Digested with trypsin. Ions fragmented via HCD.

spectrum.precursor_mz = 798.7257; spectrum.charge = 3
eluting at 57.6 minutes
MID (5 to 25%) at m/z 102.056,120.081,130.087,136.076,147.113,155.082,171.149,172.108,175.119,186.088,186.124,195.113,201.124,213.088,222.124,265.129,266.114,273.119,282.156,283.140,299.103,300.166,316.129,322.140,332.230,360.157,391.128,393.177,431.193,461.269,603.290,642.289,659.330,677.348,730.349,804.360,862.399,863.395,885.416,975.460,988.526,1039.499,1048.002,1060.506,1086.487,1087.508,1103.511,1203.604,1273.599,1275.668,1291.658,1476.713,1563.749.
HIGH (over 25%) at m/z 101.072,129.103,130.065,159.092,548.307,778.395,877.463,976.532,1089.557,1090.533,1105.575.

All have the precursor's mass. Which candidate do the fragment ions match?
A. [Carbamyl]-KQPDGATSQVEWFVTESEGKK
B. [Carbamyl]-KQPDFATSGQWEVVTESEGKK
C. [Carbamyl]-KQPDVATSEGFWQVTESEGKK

B, that is, [Carbamyl]-KQPDFATSGQWEVVTESEGKK. Matched b and y ions by option: 10 for A, 17 for B and 10 for C.

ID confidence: confident, 99%
Peaks accounted for:
immonium Q	101.072
immonium E	102.056
immonium F	120.081
y1-H2O	129.103
y1-NH3	130.087
y1	147.113
immonium W	159.092
b1	172.108
GQ internal	186.088
GK internal	186.124
VT internal	201.124
PD internal	213.088
SGQ internal	273.119
b2-H2O	282.156
b2-NH3	283.140
b2	300.166
WE internal	316.129
y3	332.230
PDF internal	360.157
PDFA internal	431.193
y4	461.269
y5	548.307
b5-NH3	642.289
y6-H2O	659.330
y6	677.348
b6	730.349
y7	778.395
y8	877.463
b9	975.460
y9	976.532
y19-NH3++	1039.499
y19++	1048.002
b10-NH3	1086.487
b10	1103.511
y10	1105.575
y11	1291.658
y14	1563.749